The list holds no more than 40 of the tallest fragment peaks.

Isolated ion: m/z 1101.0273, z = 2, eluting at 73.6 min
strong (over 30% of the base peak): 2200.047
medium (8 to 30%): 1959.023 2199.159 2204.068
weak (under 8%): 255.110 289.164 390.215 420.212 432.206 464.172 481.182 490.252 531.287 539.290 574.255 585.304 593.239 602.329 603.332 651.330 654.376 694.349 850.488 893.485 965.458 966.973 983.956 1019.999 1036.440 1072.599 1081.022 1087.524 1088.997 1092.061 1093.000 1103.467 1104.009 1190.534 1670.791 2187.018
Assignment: GVNFIAGDETVQSTSYEINR as its M+1 isotope (confidence 0.55) / something else (confidence 0.45)
Fragment annotation: 289.16 is y2+, 531.29 is b5+, 585.30 is b6-NH3+, 602.33 is b6+, 603.33 is b6+ M+1, 694.35 is y5+, 965.46 is y17++, 2200.05 is prec+

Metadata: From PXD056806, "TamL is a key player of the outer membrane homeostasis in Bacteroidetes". This sample is of Flavobacterium johnsoniae origin. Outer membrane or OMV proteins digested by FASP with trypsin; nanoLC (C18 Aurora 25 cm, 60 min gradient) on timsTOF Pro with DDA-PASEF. The sample: medium: CYE medium. Cleaved with trypsin. Data acquired on timsTOF Pro.